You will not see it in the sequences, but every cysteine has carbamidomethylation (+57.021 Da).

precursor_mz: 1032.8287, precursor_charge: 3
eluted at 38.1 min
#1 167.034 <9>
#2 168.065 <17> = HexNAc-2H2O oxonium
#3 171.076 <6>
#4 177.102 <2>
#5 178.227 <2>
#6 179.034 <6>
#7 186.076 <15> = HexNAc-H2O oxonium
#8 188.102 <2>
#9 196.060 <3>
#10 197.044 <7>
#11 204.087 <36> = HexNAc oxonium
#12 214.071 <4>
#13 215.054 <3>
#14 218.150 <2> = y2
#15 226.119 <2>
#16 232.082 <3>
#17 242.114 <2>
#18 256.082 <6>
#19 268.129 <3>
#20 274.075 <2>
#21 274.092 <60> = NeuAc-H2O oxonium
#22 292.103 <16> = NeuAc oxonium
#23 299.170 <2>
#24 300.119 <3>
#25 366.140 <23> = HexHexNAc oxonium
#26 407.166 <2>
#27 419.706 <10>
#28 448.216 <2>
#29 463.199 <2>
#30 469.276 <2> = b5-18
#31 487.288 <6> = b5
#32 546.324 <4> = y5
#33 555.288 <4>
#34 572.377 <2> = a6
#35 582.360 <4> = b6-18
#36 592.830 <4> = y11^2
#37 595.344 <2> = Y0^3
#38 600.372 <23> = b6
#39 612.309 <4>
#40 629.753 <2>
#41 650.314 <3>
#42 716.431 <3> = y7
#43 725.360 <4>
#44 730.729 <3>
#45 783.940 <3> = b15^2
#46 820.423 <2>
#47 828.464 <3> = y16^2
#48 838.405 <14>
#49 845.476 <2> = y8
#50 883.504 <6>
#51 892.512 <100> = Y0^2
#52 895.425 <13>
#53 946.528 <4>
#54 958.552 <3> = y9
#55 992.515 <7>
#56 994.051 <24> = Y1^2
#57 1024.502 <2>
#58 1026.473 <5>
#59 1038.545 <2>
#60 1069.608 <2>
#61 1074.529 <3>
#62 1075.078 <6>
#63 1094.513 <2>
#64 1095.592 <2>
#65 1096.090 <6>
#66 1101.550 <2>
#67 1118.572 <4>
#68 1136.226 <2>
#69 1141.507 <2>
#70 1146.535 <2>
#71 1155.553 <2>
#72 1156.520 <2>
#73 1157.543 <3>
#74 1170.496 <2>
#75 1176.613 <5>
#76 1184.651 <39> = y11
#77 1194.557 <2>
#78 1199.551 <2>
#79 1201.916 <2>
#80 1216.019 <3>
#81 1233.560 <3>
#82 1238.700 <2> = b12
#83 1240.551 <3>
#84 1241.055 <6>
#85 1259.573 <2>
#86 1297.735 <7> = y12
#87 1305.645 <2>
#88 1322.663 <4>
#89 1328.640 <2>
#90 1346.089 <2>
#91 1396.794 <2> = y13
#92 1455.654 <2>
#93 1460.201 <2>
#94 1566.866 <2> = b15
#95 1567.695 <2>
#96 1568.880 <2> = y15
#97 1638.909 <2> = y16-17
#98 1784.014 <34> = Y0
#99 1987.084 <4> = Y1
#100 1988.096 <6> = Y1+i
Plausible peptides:
1. KSATVIPEIEGIKAEAK with O-linked sugar of composition HexNAc2Hex2NeuAc2 (+1312.455 Da) (unlocalised) (prob. 0.90)
Observed mass: 3095.464 Da

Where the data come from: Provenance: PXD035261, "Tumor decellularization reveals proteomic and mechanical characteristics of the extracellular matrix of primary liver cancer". The sample derives from Homo sapiens. Decellularized ECM scaffolds homogenized, reduced (DTT), alkylated (CAA), deglycosylated (PNGase F), trypsin digested in SDC, C18 stage-tip desalted; nanoLC-MS/MS on ReproSil C18, 90 min gradient, Orbitrap Fusion Lumos, positive mode, DDA with HCD. Proteins were cut into peptides with trypsin. Mass spectrometer Orbitrap Fusion Lumos, fragmentation HCD.